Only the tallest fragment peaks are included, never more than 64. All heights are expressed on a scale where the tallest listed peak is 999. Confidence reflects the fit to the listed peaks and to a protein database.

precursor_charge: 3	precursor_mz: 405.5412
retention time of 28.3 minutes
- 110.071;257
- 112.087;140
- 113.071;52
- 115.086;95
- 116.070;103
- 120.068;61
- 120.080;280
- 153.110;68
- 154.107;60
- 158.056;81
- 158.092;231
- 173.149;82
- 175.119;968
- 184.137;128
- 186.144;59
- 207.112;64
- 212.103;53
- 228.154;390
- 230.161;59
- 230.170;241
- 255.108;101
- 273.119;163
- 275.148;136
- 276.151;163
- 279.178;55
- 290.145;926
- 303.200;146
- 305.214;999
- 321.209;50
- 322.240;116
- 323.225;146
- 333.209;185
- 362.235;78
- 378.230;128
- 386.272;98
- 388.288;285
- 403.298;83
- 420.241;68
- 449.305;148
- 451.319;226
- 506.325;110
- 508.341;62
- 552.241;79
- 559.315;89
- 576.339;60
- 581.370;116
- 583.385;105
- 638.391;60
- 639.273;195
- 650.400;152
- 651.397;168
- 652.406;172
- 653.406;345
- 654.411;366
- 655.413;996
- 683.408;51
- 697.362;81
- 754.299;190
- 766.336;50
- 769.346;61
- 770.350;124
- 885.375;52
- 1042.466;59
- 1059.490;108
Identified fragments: 175.119 y1 +R, 290.145 y2 +D, 552.241 y4 +FD, 639.273 y5 +S, 754.299 y6 +D, 576.339 b2 +[TMTpro]-RD, 158.092 y1-NH3, 273.119 y2-NH3, 559.315 b2-NH3, 112.087 imm R-NH3, 120.080 imm F, 305.214 tag ion
Possible identities:
#1 [TMTpro]-RDSFDDR	very high, 99%
Modifications: a TMTpro tag on the N-terminus; Formula: C44[13C]7H80N14[15N]2O18; Monoisotopic mass: 1213.6012 Da; Share of listed intensity explained: 37%; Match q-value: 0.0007; Neutral mass: 1213.602 Da

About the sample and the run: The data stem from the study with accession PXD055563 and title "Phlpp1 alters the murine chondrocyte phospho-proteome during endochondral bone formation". The sample derives from Mus musculus. The sample: material: chondrocytes; extract: total protein (unenriched); fraction: 11. Proteolysis: trypsin. The instrument was Orbitrap Fusion Lumos.